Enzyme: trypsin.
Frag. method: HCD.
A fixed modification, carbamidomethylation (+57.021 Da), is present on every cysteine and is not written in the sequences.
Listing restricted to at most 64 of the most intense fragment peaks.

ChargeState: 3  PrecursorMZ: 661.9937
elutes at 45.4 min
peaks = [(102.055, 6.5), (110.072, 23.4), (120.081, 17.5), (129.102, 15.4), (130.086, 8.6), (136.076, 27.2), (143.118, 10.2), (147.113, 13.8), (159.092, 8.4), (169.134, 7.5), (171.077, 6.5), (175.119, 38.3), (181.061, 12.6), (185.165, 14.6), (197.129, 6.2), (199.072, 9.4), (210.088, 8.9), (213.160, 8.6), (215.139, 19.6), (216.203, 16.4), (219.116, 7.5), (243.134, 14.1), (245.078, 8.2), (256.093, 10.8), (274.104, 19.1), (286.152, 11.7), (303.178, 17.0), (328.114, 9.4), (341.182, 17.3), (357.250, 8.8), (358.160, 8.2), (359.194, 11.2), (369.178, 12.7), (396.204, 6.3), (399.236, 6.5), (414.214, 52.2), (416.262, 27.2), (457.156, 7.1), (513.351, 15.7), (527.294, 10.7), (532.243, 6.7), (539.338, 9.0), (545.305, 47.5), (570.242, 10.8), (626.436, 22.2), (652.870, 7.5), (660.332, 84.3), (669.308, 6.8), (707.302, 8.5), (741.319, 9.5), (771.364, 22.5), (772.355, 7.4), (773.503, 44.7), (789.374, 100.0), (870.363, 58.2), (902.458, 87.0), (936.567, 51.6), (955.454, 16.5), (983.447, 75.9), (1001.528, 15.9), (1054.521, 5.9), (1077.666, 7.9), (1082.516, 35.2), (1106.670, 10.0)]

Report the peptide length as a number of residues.
16 residues long.

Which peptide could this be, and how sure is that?
- YIHPDDELVLEDELQR (confidence 0.99)

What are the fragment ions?
y6 = 789.374, y7 = 902.458, y5 = 660.332, b8 = 983.447, b7 = 870.363, b3 = 414.214, y4 = 545.305, y1 = 175.119, b9 = 1082.516, Imm-Y = 136.076, y3 = 416.262, Imm-H = 110.072, y6-18 = 771.364, EL-28 internal = 215.139, y2 = 303.178, a8 = 955.454, y8 = 1001.528, LV-28 internal = 185.165, EL internal = 243.134, y2-17 = 286.152, PDDEL internal = 570.242, y4-18 = 527.294, b6 = 741.319, PDD internal = 328.114, LV internal = 213.160, DEL internal = 358.160, DE internal = 245.078, PDDE internal = 457.156, PDDELV internal = 669.308, Imm-E = 102.055, y3-17 = 399.236, b3-18 = 396.204, a9 = 1054.521

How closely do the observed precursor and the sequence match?
Computed m/z 661.9935, giving +0.4 ppm error.

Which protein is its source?
DNA polymerase delta subunit 2 (POLD2, P49005, Homo sapiens), residues 126 to 141.